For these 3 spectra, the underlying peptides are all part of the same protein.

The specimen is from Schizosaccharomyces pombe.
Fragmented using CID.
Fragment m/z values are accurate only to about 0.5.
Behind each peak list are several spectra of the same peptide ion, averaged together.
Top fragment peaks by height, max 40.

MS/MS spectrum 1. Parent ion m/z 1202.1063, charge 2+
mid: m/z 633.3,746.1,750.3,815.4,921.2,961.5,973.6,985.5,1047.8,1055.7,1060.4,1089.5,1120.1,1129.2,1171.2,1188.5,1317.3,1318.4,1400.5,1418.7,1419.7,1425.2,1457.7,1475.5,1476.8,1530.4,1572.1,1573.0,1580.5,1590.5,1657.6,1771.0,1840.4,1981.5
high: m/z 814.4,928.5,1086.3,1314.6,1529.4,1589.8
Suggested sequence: VWYAILQSQVETGNPFM[Oxidation]LYK
Confidence: 99%
Matched peaks:
b5: 633.3
b6: 746.1
y6: 814.4
y6+i: 815.4
y7: 928.5
b8: 961.5
y8: 985.5
y9: 1086.3
b9: 1089.5
b10: 1188.5
y11: 1314.6
b12-H2O: 1400.5
b12: 1418.7
b12+i: 1419.7
b13-H2O: 1457.7
b13: 1475.5
y13: 1529.4
y13+i: 1530.4
b14: 1589.8
y14: 1657.6
y15: 1771.0

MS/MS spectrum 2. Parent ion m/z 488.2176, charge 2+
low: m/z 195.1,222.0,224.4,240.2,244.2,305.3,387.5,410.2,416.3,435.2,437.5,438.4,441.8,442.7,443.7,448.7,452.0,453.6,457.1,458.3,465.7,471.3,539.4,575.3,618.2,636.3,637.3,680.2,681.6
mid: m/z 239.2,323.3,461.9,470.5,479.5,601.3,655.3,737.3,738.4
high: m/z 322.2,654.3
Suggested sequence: THGNEDFR
Confidence: 98%
Matched peaks:
b2: 239.2
y2: 322.2
y3 or y7²⁺: 437.5
parent-H2O²⁺: 479.5
b5: 539.4
b6-H2O: 636.3
b6-NH3: 637.3
b6: 654.3
b6+i: 655.3
y5: 680.2
y6: 737.3
y6+i: 738.4

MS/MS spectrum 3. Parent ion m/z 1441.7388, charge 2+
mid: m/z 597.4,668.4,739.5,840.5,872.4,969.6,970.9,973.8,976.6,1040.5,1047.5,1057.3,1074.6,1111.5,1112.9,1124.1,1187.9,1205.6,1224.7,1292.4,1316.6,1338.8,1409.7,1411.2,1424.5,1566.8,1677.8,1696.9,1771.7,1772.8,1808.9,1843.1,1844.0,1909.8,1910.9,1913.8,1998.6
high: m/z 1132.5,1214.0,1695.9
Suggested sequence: VISGVYPGVTTIELDNLAAETAATM[Oxidation]TTK
Confidence: 99%
Matched peaks:
y5: 597.4
y6: 668.4
y7: 739.5
y8: 840.5
b9: 872.4
y9: 969.6
b10: 973.8
y10: 1040.5
b11: 1074.6
y11: 1111.5
y22²⁺: 1132.5
b12: 1187.9
y23²⁺: 1214.0
y12: 1224.7
y25²⁺: 1292.4
b13: 1316.6
y13: 1338.8
y15: 1566.8
y16-H2O: 1677.8
y16: 1695.9
y16+i: 1696.9
y17: 1808.9
b18: 1843.1
b18+i: 1844.0
y18: 1909.8
y18+i: 1910.9

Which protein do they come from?
Ribonucleoside-diphosphate reductase large chain (cdc22, P36602).

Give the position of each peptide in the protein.
VISGVYPGVTTIELDNLAAETAATMTTK (43-70), THGNEDFR (317-324), VWYAILQSQVETGNPFMLYK (389-408).

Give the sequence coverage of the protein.
Of 811 residues, they cover 56 (7%).